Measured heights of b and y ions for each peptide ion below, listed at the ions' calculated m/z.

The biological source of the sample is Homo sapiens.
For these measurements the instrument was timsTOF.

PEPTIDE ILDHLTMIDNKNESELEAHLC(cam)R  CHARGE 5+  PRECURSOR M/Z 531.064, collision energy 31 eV
#1 m/z 293.15 (13) "y(4)++"
#2 m/z 335.15 (75) "y(2)"
#3 m/z 448.23 (89) "y(3)"
#4 m/z 557.77 (75) "y(9)++"
#5 m/z 585.29 (100) "y(4)"
#6 m/z 592.35 (63) "b(5)"
#7 m/z 622.29 (64) "y(10)++"
#8 m/z 656.33 (12) "y(5)"
#9 m/z 693.39 (79) "b(6)"
#10 m/z 785.37 (56) "y(6)"
#11 m/z 800.38 (80) "y(13)++"
#12 m/z 898.46 (28) "y(7)"
#13 m/z 1027.50 (23) "y(8)"
#14 m/z 1114.53 (52) "y(9)"

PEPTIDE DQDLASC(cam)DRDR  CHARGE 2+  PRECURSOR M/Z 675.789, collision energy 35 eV
#1 m/z 359.12 (50) "b(3)"
#2 m/z 446.25 (100) "y(3)"
#3 m/z 472.20 (4) "b(4)"
#4 m/z 543.24 (37) "b(5)"
#5 m/z 630.27 (69) "b(6)"
#6 m/z 808.34 (10) "y(6)"
#7 m/z 879.37 (34) "y(7)"
#8 m/z 1107.48 (22) "y(9)"
#9 m/z 1176.46 (23) "b(10)"

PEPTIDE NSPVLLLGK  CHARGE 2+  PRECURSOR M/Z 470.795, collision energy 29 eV
#1 m/z 317.22 (36) "y(3)"
#2 m/z 430.30 (100) "y(4)"
#3 m/z 543.39 (86) "y(5)"
#4 m/z 624.37 (8) "b(6)"
#5 m/z 642.45 (59) "y(6)"
#6 m/z 739.51 (68) "y(7)"
#7 m/z 826.54 (49) "y(8)"

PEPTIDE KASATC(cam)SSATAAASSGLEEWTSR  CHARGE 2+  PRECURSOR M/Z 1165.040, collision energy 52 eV
#1 m/z 262.15 (100) "y(2)"
#2 m/z 706.32 (60) "b(7)"
#3 m/z 807.36 (27) "y(6)"
#4 m/z 864.39 (38) "b(9)"
#5 m/z 965.44 (23) "b(10)"
#6 m/z 1064.50 (37) "y(9)"
#7 m/z 1265.58 (51) "b(14)"